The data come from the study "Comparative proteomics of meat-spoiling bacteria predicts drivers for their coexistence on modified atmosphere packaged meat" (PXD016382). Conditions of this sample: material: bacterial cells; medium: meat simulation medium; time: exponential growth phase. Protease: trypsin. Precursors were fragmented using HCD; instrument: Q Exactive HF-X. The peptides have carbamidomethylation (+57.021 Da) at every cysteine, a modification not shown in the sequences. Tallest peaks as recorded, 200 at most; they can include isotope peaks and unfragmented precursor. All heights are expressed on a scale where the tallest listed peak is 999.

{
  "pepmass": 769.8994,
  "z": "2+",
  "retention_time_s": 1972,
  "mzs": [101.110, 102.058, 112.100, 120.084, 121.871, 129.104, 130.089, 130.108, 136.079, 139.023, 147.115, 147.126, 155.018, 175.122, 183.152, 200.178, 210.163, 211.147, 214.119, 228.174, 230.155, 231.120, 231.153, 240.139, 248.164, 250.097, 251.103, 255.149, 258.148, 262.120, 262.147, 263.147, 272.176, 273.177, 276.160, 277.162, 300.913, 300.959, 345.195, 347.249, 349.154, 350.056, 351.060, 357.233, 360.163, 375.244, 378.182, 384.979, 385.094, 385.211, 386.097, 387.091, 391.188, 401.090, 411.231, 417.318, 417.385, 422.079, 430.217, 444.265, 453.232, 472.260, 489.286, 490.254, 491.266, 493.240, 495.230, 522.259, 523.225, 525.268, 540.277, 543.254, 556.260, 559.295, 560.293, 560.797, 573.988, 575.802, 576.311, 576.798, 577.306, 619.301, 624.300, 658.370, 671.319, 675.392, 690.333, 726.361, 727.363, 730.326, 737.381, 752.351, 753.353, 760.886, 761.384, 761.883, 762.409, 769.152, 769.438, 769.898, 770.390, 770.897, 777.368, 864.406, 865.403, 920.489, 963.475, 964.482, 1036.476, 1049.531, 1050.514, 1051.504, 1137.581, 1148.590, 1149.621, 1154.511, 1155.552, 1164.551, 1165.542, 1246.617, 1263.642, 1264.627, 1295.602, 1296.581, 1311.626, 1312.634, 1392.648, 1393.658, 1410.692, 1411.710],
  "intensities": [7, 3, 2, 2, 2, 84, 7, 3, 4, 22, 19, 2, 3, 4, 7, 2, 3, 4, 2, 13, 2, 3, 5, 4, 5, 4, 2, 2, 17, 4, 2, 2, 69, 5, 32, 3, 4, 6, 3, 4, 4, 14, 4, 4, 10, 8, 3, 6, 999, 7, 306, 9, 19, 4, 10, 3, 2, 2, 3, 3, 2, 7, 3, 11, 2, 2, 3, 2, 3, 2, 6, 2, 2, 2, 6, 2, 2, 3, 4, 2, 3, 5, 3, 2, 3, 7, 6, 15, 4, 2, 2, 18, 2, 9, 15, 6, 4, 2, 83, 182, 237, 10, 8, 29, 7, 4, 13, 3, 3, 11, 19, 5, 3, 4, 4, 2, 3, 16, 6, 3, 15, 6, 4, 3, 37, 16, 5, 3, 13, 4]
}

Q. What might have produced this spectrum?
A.
#1 KVFNSVSSAEVDEK - 0.99

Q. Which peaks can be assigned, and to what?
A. y1 147.115, y2 276.160, y3 391.188, y4 490.254, y5 619.301, y6 690.333, y7 777.368, y8 864.406, y9 963.475, y10 1050.514, y11 1164.551, y12 1311.626, y13 1410.692, b2 228.174, b3 375.244, b4 489.286, b6 675.392, b9 920.489, b10 1049.531, b10++ 525.268, b12 1263.642, y1-H2O 129.104, y1-NH3 130.089, y2-H2O 258.148, b2-H2O 210.163, b2-NH3 211.147, b3-H2O 357.233, b4-NH3 472.260, b5-NH3 559.295, b6-NH3 658.370, b12-NH3 1246.617, a1 101.110, a2 200.178, a3 347.249, prec-H2O++ 760.886, prec-NH3++ 761.384, prec++ 769.898, imm(E) 102.058, imm(F) 120.084, y1-H2O iso1 130.108, y2 iso1 277.162, prec-NH3++ iso1 761.883, y8 iso1 865.403, y9 iso1 964.482, y12 iso1 1312.634

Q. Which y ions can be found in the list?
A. y1, y2, y3, y4, y5, y6, y7, y8, y9, y10, y11, y12 and y13.